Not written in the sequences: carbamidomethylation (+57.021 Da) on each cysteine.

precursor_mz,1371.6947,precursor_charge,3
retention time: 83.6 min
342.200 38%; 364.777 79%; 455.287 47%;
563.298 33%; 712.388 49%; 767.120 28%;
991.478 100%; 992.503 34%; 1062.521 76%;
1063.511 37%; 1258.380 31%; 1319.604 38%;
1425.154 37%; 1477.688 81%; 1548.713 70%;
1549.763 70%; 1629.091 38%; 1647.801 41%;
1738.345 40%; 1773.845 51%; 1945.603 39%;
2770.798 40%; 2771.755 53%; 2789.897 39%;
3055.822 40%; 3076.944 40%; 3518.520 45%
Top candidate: ILLDIADALEANVTTIKAENELDVASAQEAGLEESMVAR
Confidence in the match: low
Other possibilities: none close
Peak assignments:
* 991.478 = y9
* 1477.688 = y14
* 1062.521 = y10
* 1548.713 = y15
* 455.287 = b4
* 1647.801 = y16
* 1319.604 = y12
* 342.200 = internal-LLD
* 563.298 = y5

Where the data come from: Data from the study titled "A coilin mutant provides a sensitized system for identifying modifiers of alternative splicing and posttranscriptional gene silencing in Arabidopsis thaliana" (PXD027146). The sample analysed here came from Arabidopsis thaliana. Protease for the digest: trypsin. Instrument and fragmentation method: Q Exactive, HCD.